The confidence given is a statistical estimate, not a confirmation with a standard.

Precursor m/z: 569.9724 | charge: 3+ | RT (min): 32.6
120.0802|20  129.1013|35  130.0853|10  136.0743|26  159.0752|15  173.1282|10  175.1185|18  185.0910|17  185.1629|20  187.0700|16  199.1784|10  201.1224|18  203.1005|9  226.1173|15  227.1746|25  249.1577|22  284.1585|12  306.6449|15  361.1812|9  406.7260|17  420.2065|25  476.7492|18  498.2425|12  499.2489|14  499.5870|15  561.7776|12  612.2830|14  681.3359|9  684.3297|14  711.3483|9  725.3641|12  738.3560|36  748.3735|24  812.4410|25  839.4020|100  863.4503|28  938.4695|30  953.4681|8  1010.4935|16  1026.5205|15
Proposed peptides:
#1 IVKDEIGDILHDNAR [confident]
Molecular formula: C73H122N22O25
Mass error: +0.1 ppm
Matched intensity: 24%
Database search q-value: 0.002
Precursor neutral mass: 1706.895 Da
Identified fragments: 175.1185 (y1); 185.1629 (a2); 284.1585 (b5-H2O^2+); 306.6449 (y5^2+); 499.2489 (y13^3+); 499.5870 (y13^3+ M+1); 612.2830 (y5); 684.3297 (y12^2+); 725.3641 (y6); 748.3735 (y13^2+); 953.4681 (y8); 1010.4935 (y9)

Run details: Proteins were cut into peptides with trypsin. The spectra come from Orbitrap Exploris 480, and fragmentation was by HCD.